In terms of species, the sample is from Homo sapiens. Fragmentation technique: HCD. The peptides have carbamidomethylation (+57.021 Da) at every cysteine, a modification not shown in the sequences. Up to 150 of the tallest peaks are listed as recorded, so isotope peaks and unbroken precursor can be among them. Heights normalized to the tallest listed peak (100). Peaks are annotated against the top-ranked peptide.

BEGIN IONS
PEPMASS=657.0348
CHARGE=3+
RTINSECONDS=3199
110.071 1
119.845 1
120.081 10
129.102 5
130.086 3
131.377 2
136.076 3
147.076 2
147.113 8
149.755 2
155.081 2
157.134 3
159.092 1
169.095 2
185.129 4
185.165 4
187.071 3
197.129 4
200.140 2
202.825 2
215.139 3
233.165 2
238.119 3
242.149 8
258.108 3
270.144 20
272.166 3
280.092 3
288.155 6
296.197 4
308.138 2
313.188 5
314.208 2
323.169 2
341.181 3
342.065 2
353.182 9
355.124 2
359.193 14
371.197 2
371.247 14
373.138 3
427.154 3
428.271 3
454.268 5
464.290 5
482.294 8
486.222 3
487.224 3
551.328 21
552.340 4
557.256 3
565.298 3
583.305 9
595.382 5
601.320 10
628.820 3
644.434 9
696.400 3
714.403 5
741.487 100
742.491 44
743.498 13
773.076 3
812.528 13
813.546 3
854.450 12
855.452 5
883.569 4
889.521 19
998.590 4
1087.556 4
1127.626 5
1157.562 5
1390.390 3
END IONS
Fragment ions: 147.113 = y1; 644.434 = y6; 741.487 = y7; 371.247 = y7^2; 812.528 = y8; 883.569 = y9; 998.590 = y10; 1127.626 = y11; 288.155 = b3; 359.193 = b4; 601.320 = b6; 714.403 = b7; 1157.562 = b11; 129.102 = y1-H2O; 130.086 = y1-NH3; 314.208 = y6-NH3^2; 270.144 = b3-H2O; 341.181 = b4-H2O; 454.268 = b5-H2O; 583.305 = b6-H2O; 696.400 = b7-H2O; 147.076 = a2; 155.081 = int. PG; 157.134 = int. LA-CO; 169.095 = int. AP; 185.129 = int. LA; 187.071 = int. DA; 197.129 = int. TL-H2O; 215.139 = int. TL; 242.149 = int. IQ; 258.108 = int. QE; 355.124 = int. QED-H2O; 373.138 = int. QED; 482.294 = int. PGTLL; 486.222 = int. IQED; 595.382 = int. PGTLLI; 742.491 = y7 iso1; 743.498 = y7 iso2
Suggested sequence: SSLALEIQEDAAPGTLLIK, probability 99%
Formula: C87H149N21O30; Precursor error: +2.4 ppm; Cleavages seen: 11 of 18; Precursor neutral mass: 1968.083 Da